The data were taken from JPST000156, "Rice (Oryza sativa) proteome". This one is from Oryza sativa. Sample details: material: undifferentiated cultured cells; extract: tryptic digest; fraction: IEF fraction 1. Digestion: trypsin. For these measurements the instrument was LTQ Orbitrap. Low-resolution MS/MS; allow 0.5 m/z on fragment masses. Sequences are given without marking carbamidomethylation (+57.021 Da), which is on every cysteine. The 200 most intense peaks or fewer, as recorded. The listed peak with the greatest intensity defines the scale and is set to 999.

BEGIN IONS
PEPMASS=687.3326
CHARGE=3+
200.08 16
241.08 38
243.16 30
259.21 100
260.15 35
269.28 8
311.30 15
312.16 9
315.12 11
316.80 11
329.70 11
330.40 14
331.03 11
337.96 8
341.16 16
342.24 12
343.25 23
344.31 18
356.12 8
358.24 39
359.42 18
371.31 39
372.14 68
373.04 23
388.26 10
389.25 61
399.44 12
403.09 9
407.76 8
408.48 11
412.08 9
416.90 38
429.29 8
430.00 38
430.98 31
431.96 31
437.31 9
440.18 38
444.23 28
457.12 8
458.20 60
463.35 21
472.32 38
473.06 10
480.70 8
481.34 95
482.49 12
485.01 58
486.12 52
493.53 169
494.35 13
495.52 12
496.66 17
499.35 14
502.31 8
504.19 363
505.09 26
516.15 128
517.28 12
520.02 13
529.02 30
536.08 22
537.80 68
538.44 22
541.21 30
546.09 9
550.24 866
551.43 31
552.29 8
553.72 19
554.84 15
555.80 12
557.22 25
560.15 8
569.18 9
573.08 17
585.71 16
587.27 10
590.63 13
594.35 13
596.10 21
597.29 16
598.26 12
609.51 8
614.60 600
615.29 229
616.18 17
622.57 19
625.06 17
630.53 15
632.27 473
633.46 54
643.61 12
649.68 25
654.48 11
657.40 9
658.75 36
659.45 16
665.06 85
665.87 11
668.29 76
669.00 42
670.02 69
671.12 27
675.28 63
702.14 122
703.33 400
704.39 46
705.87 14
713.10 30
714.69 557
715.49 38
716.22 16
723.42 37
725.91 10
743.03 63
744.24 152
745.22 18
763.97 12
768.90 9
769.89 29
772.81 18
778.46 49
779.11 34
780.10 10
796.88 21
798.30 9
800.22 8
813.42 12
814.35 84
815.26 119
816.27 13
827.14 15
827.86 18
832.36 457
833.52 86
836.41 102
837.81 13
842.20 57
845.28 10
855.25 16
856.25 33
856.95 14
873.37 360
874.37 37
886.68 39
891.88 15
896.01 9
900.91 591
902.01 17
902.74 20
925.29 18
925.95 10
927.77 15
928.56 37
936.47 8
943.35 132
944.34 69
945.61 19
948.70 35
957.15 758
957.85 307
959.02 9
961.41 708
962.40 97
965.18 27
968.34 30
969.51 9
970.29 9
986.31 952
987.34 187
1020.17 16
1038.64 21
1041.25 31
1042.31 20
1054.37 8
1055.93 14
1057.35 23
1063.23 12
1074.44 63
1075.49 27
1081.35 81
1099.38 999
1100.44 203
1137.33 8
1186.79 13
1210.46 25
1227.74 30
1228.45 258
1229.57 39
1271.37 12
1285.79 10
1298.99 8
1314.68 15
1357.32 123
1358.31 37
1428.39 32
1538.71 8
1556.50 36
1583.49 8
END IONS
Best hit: IGCGQVEELIEEAQDELK
P(correct): 99%
Modified residues: only the fixed ones; Chemical formula: C86H142N22O34S; Calculated monoisotopic mass: 2058.9780 Da; Error: -1.0 ppm; Explained intensity: 72%; Bond coverage: 13 of 17; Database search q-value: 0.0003; Precursor neutral mass: 2058.976 Da; Order not fixed by the main ion series: I1-Q5
Interpreted peaks:
372.14: y3-NH3
373.04: y3-NH3 iso1
389.25: y3
481.34: y8²⁺
493.53: b9²⁺
504.19: y4
505.09: y4 iso1
516.15: b5
517.28: b5 iso1
537.80: y9²⁺
541.21: b10-H2O²⁺
550.24: b10²⁺
614.60: b11²⁺
632.27: y5
633.46: y5 iso1
658.75: y11²⁺
703.33: y6
704.39: y6 iso1
714.69: b13²⁺
723.42: y12²⁺
744.24: b7
745.22: b7 iso1
814.35: y7-H2O
815.26: y7-NH3
816.27: y7-NH3 iso1
832.36: y7
833.52: y7 iso1
836.41: b15²⁺
873.37: b8
874.37: b8 iso1
900.91: b16²⁺
943.35: y8-H2O
957.15: b17²⁺
961.41: y8
962.40: y8 iso1
968.34: b9-H2O
969.51: b9-H2O iso1
986.31: b9
987.34: b9 iso1
1074.44: y9
1075.49: y9 iso1
1099.38: b10
1100.44: b10 iso1
1210.46: b11-H2O
1228.45: b11
1229.57: b11 iso1